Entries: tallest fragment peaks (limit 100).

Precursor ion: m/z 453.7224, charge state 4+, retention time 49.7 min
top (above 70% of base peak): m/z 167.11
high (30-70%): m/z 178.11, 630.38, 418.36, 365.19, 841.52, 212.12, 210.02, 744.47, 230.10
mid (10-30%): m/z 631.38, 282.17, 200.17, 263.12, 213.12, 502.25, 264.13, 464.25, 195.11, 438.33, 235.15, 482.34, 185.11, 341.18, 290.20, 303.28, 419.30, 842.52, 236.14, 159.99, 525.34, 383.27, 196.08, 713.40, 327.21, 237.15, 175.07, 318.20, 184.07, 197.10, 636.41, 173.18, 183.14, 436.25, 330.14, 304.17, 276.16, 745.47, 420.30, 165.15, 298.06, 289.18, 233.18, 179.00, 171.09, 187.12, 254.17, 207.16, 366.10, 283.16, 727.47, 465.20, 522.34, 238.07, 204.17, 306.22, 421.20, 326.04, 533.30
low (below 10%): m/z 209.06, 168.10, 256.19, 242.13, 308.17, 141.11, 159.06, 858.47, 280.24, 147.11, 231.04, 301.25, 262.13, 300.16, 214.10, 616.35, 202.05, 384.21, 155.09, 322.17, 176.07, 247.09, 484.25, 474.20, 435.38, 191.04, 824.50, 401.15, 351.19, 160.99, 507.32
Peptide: [+57.0215]-HSTVFDNLPNPDDRK, more likely than not, 75%; alternatively H[+57.0215]STVFDNLPNPDDRK, less likely, 15%
The fragments leave the site open.
Precursor neutral mass: 1810.860 Da
Assignments, assuming the first: 147.11 = y1; 303.28 = y2; 418.36 = y3; 533.30 = y4; 630.38 = y5; 841.52 = y7; 195.11 = b1; 282.17 = b2; 383.27 = b3; 482.34 = b4; 858.47 = b7; 365.19 = b3-H2O; 167.11 = a1; 254.17 = a2; 744.47 = y6 or b6; 366.10 = b3-H2O 13C; 419.30 = y3 13C; 631.38 = y5 13C; 842.52 = y7 13C

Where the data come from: For digestion, trypsin was used. The spectra were recorded with HCD fragmentation. Expect fragment mass errors of up to 0.5 m/z.